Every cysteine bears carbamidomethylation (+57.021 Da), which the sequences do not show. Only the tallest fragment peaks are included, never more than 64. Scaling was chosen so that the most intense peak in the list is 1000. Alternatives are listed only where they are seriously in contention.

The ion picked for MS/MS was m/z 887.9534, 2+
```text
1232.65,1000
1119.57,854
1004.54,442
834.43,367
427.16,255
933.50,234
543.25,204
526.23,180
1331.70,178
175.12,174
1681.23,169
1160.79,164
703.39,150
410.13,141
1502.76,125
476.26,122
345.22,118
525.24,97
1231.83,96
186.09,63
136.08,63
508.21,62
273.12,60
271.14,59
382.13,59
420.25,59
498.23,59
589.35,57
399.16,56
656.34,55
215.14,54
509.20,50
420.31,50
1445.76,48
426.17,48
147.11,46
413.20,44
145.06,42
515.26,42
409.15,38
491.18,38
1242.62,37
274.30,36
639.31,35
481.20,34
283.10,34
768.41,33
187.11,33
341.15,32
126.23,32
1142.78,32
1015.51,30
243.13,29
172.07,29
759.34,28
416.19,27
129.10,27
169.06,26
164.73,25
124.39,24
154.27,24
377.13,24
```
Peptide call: SGQGNVIDAVMNIMGIR
Confidence: 0.99
Modified residues: none | Chemical formula: C73H127N23O24S2 | Mass error: +3.2 ppm | Cleavages seen: 14 of 16 | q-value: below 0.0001 | Observed mass: 1773.892 Da | Order not fixed by the main ion series: S1-G2, G15-I16
Assigned peaks: y1 175.12 | y3 345.22 | y4 476.26 | y5 589.35 | y6 703.39 | y7 834.43 | y8 933.50 | y9 1004.54 | y10 1119.57 | y11 1232.65 | y12 1331.70 | y13 1445.76 | y14 1502.76 | b2 145.06 | b3 273.12 | b6 543.25 | b7 656.34 | b5-H2O 426.17 | b5-NH3 427.16 | b6-H2O 525.24 | b6-NH3 526.23 | b7-NH3 639.31 | internal GN 172.07 | internal GQ 186.09 | internal GNV 271.14 | internal AVMN 416.19

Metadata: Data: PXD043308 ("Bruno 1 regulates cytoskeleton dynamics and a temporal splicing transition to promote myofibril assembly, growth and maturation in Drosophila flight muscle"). The biological material was derived from Drosophila melanogaster. The sample: material: flight muscle. Peptides were produced with trypsin as the protease. Instrument = Q Exactive HF; fragmentation = HCD.